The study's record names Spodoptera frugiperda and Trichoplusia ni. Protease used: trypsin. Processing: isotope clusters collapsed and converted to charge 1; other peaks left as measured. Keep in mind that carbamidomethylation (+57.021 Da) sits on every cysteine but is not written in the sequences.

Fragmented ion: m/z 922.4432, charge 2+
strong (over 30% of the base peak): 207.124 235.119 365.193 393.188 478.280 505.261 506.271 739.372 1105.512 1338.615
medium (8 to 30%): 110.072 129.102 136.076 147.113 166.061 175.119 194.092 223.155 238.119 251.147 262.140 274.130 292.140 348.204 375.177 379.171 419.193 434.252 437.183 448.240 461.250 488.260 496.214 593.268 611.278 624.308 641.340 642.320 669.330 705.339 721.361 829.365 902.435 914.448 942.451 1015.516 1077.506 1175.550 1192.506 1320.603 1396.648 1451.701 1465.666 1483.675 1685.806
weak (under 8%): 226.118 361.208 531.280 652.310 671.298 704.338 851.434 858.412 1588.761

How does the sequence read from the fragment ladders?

Given a precursor m/z of 922.4432 and a charge of 2+, the neutral mass equals 1842.872 Da.

In the y series, reading runs from the C-terminus and begins at water plus a proton (19.018):
y1 147.113: +128.095 = K
y2 262.140: +115.027 = D
y3 361.208: +99.068 = V
y4 448.240: +87.032 = S
y5 505.261: +57.021 = G
y6 642.320: +137.059 = H
y7 739.372: +97.052 = P
y8 902.435: +163.063 = Y
y9 1015.516: +113.081 = L/I
y10 1175.550: +160.034 = C(+57.02)
y11 1338.615: +163.065 = Y
y12 1451.701: +113.086 = L/I
y13 1588.761: +137.060 = H
y14 1685.806: +97.045 = P
From the last y ion up to MH+: 158.07 = a gap that may be A + S, or G + T (this step gives no order)

Starting from a proton (1.007), the b series reads from the N-terminus:
b 393.188: +392.181 = unidentified residues
b 506.271: +113.083 = L/I
b 669.330: +163.059 = Y
b 829.365: +160.035 = C(+57.02)
b 942.451: +113.086 = L/I
b 1105.512: +163.061 = Y
b 1396.648: +291.136 = a gap that may be Q + Y (this step gives no order)
b 1483.675: +87.027 = S
Gap from the last b ion to MH+ - H2O: 342.19 = a gap that may be R + W (this step gives no order)

From these steps alone: <158.07>PHLYCLYPHGSVDK. Each L may be isoleucine.

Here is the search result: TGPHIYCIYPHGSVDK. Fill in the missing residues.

Gap 158.07 -> TG (158.069)
Total: 1842.872 Da calculated, 1842.872 Da from the precursor.

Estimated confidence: 99%
What each peak is:
y7: 739.372
b4: 393.188
y11: 1338.615
internal-PH: 235.119
a5: 478.280
b5: 506.271
a4: 365.193
y5: 505.261
internal-PH-CO: 207.124
b9: 1105.512
y6: 642.320
y10: 1175.550
b8: 942.451
y8: 902.435
internal-PHGSVD: 593.268
y2: 262.140
y12: 1451.701
immonium H: 110.072
b7: 829.365
y7-H2O: 721.361
b6: 669.330
internal-GPH: 292.140
b3-H2O: 238.119
y4: 448.240
b13-H2O: 1465.666
b13: 1483.675
b4-H2O: 375.177
y9: 1015.516
y1: 147.113
y14: 1685.806
immonium Y: 136.076
b12: 1396.648
y1-H2O: 129.102
internal-IYC: 437.183
y11-H2O: 1320.603
y6-H2O: 624.308
b5-H2O: 488.260
internal-PHGS: 379.171
internal-PHI: 348.204
a6: 641.340
y13: 1588.761
y3: 361.208
internal-PHIYC: 671.298